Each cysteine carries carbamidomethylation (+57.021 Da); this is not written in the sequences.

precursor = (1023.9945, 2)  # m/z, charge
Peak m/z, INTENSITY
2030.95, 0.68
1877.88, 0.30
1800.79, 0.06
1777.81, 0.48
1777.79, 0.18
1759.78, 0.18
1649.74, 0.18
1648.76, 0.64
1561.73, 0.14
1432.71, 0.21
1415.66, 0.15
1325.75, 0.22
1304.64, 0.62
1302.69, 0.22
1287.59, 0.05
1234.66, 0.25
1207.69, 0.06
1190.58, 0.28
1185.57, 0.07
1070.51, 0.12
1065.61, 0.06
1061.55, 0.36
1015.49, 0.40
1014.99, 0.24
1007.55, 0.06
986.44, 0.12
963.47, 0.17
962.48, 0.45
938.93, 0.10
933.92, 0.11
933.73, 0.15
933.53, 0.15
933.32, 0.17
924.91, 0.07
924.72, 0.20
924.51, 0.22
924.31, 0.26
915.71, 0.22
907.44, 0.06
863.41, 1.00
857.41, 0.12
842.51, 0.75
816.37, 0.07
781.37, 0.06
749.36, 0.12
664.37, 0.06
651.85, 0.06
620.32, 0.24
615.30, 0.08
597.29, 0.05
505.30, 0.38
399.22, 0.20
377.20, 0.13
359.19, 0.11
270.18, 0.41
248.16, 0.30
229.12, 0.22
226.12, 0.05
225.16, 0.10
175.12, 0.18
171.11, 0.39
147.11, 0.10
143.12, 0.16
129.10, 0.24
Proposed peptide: GLVESEQNEVVNEDKETK (0.99)
Calculated monoisotopic mass: 2045.9753 Da | Precursor error: -0.4 ppm | Share of listed intensity explained: 61% | Protein: BMS1, ribosome biosis factor (BMS1, A0A8V0YGR9) | Location: 564-581 | Order not fixed by the main ion series: G1-L2
Marked peaks: 863.41 (y7), 1648.76 (y14), 1304.64 (y11), 1777.81 (y15), 962.48 (y8), 270.18 (b3), 1015.49 (precursor-NH3++), 171.11 (b2), 505.30 (y4), 1061.55 (y9), 248.16 (y2), 1190.58 (y10), 620.32 (y5), 1014.99 (precursor-H2O++), 129.10 (y1-H2O), 229.12 (int(VE)), 1432.71 (y12), 399.22 (b4), 1759.78 (y15-H2O), 143.12 (a2), 1415.66 (y12-NH3), 1561.73 (y13), 377.20 (y3), 986.44 (b9), 749.36 (y6), 857.41 (b8), 359.19 (y3-H2O), 147.11 (y1), 938.93 (y16++), 615.30 (b6), 816.37 (y14-NH3++), 781.37 (y13++), 597.29 (b6-H2O)

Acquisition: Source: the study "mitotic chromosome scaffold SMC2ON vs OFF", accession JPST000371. In terms of species, the sample is from Gallus gallus. Experimental condition: material: mitotic chromosome scaffold; silac mix: SMC2 on versus SMC2 off. Enzyme used for proteolysis: trypsin. Analysis was carried out on LTQ Orbitrap Velos.